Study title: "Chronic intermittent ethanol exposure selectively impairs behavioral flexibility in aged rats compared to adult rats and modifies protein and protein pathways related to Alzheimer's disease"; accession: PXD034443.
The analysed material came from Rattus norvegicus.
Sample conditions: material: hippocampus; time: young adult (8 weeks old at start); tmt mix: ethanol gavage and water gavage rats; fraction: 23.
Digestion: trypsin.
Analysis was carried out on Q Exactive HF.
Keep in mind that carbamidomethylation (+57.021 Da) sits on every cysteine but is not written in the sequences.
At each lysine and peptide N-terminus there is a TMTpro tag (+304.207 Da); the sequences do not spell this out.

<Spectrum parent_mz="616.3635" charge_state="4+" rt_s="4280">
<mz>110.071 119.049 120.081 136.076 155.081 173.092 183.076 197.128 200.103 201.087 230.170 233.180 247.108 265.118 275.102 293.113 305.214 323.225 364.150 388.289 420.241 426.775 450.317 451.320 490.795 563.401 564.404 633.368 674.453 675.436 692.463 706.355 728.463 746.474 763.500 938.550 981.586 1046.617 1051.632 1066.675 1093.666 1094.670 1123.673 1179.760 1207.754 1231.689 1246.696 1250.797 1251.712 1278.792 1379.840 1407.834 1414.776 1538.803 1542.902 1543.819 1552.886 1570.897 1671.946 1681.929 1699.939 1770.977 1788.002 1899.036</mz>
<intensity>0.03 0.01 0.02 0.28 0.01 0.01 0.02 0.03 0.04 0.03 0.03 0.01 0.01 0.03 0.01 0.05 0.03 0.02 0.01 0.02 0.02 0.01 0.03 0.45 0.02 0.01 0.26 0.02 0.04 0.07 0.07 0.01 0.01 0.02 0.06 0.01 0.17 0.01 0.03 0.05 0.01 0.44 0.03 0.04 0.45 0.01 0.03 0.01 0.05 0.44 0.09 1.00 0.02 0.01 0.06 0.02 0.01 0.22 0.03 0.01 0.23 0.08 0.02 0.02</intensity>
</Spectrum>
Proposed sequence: DKEIIAEYEAQIK 99%
Mods: only the fixed ones
Molecular formula: C93[13C]21H187N19[15N]6O33
Error: -0.0 ppm
Explained intensity: 90%
Bonds covered: 12 of 12
Source protein: SLIT-ROBO Rho GTPase activating protein 3 (Srgap3, A0A8I6GHT9)
Organism: Rattus norvegicus
Observed mass: 2461.425 Da
Order not fixed by the main ion series: none
Ions assigned: 136.08 [Y immonium]; 173.09 [internal-AE-CO]; 183.08 [internal-AE-H2O]; 200.10 [internal-AQ]; 201.09 [internal-AE]; 265.12 [internal-EY-CO]; 275.10 [internal-EY-H2O]; 293.11 [internal-EY]; 305.21 [intact tag]; 364.15 [internal-AEY]; 420.24 [b1]; 426.78 [b2²⁺]; 451.32 [y1]; 564.40 [y2]; 674.45 [y3-H2O]; 675.44 [y3-NH3]; 692.46 [y3]; 746.47 [y4-NH3]; 763.50 [y4]; 981.59 [b3]; 1066.68 [a4]; 1094.67 [b4]; 1179.76 [a5]; 1207.75 [b5]; 1250.80 [a6]; 1278.79 [b6]; 1379.84 [a7]; 1407.83 [b7]; 1542.90 [a8]; 1552.89 [b8-H2O]; 1570.90 [b8]; 1671.95 [a9]; 1681.93 [b9-H2O]; 1699.94 [b9]; 1770.98 [b10]; 1899.04 [b11]